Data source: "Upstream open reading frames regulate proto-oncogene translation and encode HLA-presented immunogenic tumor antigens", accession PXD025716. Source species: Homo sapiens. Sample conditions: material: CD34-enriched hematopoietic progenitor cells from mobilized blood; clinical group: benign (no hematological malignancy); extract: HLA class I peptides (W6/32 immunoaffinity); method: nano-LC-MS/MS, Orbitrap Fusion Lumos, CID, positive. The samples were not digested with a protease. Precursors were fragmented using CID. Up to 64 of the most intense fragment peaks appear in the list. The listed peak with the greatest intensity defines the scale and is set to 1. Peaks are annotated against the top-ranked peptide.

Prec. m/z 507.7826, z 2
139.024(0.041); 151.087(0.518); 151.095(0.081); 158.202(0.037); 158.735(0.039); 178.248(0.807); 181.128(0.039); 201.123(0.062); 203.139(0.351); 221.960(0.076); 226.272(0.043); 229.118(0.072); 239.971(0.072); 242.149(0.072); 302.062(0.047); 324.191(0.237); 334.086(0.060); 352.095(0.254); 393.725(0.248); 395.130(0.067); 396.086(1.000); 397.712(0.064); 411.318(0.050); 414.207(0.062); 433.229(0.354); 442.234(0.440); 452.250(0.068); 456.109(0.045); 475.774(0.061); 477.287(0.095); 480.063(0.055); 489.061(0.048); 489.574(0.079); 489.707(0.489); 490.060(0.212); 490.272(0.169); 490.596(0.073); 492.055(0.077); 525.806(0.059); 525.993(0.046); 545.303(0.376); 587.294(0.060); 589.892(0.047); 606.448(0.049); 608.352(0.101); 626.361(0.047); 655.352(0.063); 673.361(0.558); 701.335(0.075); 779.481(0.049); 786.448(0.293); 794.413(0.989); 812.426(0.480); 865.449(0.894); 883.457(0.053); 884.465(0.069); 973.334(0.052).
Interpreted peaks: 201.123 (a2), 203.139 (y2), 229.118 (b2), 242.149 (internal LQ), 324.191 (b3-H2O), 393.725 (y7++), 397.712 (b7-H2O++), 414.207 (internal RGEA), 433.229 (b8-H2O++), 442.234 (b8++), 452.250 (b4-H2O), 545.303 (y5), 608.352 (b5-H2O), 626.361 (b5), 655.352 (y6-H2O), 673.361 (y6), 786.448 (y7), 794.413 (b7-H2O), 812.426 (b7), 865.449 (b8-H2O), 883.457 (b8)
Call: EVLQRGEAL (very strong)
Modified residues: none; Formula: C43H75N13O15; Error: +0.1 ppm; Share of listed intensity explained: 53%; Bonds covered: 6 of 8; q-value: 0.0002; Protein: Vesicle-trafficking protein SEC22b (SEC22B, O75396); Residues: 155-163; Species: Homo sapiens; Order taken from the database: E1-V2, G6-E7